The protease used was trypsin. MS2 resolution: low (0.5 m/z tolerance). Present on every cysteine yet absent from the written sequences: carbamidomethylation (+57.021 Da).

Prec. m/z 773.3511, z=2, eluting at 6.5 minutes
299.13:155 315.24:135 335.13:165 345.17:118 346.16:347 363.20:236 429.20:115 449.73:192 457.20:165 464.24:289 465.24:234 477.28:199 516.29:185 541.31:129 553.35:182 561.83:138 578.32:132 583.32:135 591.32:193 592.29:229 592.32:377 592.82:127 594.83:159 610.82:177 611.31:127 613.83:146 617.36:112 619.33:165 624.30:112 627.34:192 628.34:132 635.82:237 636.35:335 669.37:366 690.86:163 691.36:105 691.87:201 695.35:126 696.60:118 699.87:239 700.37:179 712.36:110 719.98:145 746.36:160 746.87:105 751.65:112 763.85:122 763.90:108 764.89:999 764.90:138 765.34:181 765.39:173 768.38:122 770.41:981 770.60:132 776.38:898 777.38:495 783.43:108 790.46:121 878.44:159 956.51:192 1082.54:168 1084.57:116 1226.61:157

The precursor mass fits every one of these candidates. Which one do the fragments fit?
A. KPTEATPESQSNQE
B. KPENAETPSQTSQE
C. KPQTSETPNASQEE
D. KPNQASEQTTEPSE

B, sequence KPENAETPSQTSQE.

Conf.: 0.99
Interpreted peaks: 770.41: b7, 776.38: y7, 777.38: y7 isotope, 592.32: y5, 669.37: b6, 346.16: y3-NH3, 464.24: y4, 363.20: y3, 1082.54: b10, 345.17: y3-H2O